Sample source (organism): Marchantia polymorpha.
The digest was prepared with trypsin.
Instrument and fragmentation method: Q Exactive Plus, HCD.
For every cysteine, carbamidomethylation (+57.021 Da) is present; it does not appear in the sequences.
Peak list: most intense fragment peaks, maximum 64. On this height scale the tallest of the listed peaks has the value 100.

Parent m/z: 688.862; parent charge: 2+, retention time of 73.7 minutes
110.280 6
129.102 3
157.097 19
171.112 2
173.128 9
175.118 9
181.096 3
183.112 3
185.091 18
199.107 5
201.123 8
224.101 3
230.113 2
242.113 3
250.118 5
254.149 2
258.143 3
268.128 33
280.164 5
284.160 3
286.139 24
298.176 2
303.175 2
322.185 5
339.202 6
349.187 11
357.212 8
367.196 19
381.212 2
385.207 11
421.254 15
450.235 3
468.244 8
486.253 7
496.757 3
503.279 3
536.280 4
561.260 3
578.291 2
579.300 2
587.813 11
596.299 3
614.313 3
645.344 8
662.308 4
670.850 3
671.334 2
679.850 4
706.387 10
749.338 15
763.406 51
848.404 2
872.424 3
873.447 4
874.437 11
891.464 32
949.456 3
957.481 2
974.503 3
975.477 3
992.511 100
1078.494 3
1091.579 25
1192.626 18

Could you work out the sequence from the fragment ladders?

The neutral mass calculated from the precursor m/z 688.862 and charge 2+ is 1375.709 Da.

The y-ion series, read from the C-terminus, with a start of 19.018 (water plus a proton):
y1 175.118: +156.100 = R
y2 322.185: +147.067 = F
y3 421.254: +99.069 = V
y4 536.280: +115.026 = D
y6 706.387: +170.107 = a gap, perhaps A + V, or G + L/I
y7 763.406: +57.019 = G
y8 891.464: +128.058 = Q
y9 992.511: +101.047 = T
y10 1091.579: +99.068 = V
y11 1192.626: +101.047 = T
Beyond the last y ion, up to the whole peptide (MH+): 184.09 = a gap, perhaps P + S

b-ion series, N-terminus onward, starting at 1.007 (a proton):
b2 185.091: +184.084 = a gap, perhaps P + S
b3 286.139: +101.048 = T
b4 385.207: +99.068 = V
b5 486.253: +101.046 = T
b6 614.313: +128.060 = Q
b7 671.334: +57.021 = G

That gives [gap 184.084]TVTQG[gap 170.107]DVFR; these steps do not settle the rest.

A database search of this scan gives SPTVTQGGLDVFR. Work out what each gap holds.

SP weighs 184.085, for the gap of 184.084.
GL weighs 170.106, for the gap of 170.107.
Peptide mass: 1375.710 Da (calculated).

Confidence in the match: 99%
Ions assigned:
| m/z | ion |
|---|---|
| 175.118 | y1 |
| 322.185 | y2 |
| 421.254 | y3 |
| 536.280 | y4 |
| 706.387 | y6 |
| 763.406 | y7 |
| 891.464 | y8 |
| 992.511 | y9 |
| 496.757 | y9²⁺ |
| 1091.579 | y10 |
| 1192.626 | y11 |
| 645.344 | y12²⁺ |
| 185.091 | b2 |
| 286.139 | b3 |
| 385.207 | b4 |
| 486.253 | b5 |
| 614.313 | b6 |
| 671.334 | b7 |
| 873.447 | y8-H2O |
| 874.437 | y8-NH3 |
| 974.503 | y9-H2O |
| 975.477 | y9-NH3 |
| 587.813 | y11-H2O²⁺ |
| 268.128 | b3-H2O |
| 367.196 | b4-H2O |
| 468.244 | b5-H2O |
| 596.299 | b6-H2O |
| 157.097 | a2 |
| 258.143 | a3 |
| 357.212 | a4 |
| 679.850 | parent-H2O²⁺ |
| 171.112 | int GL |
| 173.128 | int TV-CO |
| 181.096 | int PT-H2O |
| 183.112 | int TV-H2O |
| 199.107 | int PT |
| 201.123 | int TV |
| 230.113 | int TQ |
| 280.164 | int PTV-H2O |
| 298.176 | int PTV |